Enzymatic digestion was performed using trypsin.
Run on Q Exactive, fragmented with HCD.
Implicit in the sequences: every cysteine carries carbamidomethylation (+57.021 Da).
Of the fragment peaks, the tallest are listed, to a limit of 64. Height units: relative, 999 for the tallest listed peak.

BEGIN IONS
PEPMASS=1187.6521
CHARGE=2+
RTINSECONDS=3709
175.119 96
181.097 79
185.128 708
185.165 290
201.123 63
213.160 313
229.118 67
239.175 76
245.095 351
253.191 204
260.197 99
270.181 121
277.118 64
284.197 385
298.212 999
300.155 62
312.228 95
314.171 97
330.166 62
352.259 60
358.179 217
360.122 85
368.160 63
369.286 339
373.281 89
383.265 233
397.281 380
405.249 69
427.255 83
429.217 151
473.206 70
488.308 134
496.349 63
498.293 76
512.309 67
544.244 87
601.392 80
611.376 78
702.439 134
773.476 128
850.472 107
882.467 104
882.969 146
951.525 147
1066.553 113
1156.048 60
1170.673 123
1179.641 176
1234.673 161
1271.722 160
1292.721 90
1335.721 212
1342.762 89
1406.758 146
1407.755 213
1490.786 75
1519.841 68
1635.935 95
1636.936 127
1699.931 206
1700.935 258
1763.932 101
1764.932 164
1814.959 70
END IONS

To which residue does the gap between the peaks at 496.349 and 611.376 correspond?
The gap is 115.027, which matches aspartate (D), residue mass 115.027.

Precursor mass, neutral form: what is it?
2373.290 Da, calculated as (m/z − 1.00728) × 2.

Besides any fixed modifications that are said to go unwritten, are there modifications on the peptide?
Yes, the peptide carries oxidation on M8 and oxidation on M15.

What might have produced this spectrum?
1. IALVVDPM(ox)LATGGSM(ox)IATLDLLK: confident

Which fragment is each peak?
b2 (185.13); y2 (260.20); ALV internal (284.20); b3 (298.21); LVV internal (312.23); VVD internal (314.17); TLD internal (330.17); PM(ox)L internal (358.18); DPM(ox) internal (360.12); a4 (369.29); y3 (373.28); ALVV internal (383.27); b4 (397.28); LVVD internal (427.26); PM(ox)LA internal (429.22); DPM(ox)L internal (473.21); y4 (488.31); b5 (496.35); y5 (601.39); b6 (611.38); y6 (702.44); y7 (773.48); y17-CH4SO^2 (850.47); y17^2 (882.47); y17^2+i (882.97); y12-CH4SO (1170.67); b12-H2O (1179.64); y12 (1234.67); y13-CH4SO (1271.72); y13 (1335.72); y14-CH4SO (1342.76); y14 (1406.76); y14+i (1407.76); y15 (1519.84); y17-CH4SO (1699.93); y17-CH4SO+i (1700.94); y17 (1763.93); y17+i (1764.93); y18-CH4SO (1814.96)

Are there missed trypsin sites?
The peptide contains none.